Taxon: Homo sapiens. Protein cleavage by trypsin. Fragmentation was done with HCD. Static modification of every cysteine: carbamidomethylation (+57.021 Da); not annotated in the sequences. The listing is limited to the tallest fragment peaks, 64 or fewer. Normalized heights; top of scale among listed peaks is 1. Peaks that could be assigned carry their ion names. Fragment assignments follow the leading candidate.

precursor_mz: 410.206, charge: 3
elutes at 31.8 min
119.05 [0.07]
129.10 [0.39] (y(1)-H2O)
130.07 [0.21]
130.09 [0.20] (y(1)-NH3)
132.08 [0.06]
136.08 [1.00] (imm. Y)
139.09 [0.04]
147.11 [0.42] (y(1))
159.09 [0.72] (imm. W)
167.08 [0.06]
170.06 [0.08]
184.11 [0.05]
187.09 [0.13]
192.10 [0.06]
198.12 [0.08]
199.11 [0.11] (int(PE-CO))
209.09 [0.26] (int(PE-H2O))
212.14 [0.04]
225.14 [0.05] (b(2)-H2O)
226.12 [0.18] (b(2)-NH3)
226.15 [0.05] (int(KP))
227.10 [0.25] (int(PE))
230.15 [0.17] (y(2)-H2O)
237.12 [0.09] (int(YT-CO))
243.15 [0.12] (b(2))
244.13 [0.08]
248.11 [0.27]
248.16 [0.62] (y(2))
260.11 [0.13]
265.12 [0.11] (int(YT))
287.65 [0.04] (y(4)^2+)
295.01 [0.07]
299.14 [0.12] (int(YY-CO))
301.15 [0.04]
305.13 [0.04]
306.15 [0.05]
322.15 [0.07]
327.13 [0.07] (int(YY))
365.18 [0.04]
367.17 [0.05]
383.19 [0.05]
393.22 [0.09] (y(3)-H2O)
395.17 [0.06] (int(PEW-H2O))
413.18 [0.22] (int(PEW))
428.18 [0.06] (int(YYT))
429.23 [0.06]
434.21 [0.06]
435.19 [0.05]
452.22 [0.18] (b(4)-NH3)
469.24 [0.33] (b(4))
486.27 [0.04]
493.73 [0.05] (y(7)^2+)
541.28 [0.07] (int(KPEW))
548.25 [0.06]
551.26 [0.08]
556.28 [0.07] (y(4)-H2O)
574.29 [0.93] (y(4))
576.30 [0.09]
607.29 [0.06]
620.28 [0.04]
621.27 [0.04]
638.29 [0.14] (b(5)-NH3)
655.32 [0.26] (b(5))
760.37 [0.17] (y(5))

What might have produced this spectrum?
NKPEWYYTK (0.99)